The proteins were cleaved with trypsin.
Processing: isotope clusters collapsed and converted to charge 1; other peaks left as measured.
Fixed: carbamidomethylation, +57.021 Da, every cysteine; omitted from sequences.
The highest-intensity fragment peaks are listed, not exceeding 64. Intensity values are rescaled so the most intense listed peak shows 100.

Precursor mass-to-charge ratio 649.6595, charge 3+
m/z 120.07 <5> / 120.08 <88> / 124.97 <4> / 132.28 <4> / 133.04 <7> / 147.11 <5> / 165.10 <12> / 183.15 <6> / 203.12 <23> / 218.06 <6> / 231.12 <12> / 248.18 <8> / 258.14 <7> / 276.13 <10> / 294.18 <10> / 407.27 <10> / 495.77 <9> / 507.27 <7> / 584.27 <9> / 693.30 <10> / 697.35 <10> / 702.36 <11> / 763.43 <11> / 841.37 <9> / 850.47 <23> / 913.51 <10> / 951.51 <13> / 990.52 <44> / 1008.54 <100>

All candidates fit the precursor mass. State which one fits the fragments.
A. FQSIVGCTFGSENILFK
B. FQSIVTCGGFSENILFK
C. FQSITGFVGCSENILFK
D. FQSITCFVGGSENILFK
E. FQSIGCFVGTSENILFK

E = FQSIGCFVGTSENILFK. b and y ions that find a matching peak: 6 for A, 6 for B, 6 for C, 6 for D and 9 for E.

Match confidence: very strong
Peak assignments: 147.11 -> y(1)+ +K; 294.18 -> y(2)+ +F; 407.27 -> y(3)+ +L; 763.43 -> y(6)+ +ENI; 850.47 -> y(7)+ +S; 951.51 -> y(8)+ +T; 1008.54 -> y(9)+ +G; 276.13 -> b(2)+ +FQ; 693.30 -> b(6)+; 990.52 -> y(9)-H2O+; 495.77 -> y(9)-H2O++; 218.06 -> int(GC); 258.14 -> int(SIG); 120.08 -> immonium F; 133.04 -> immonium C(cam)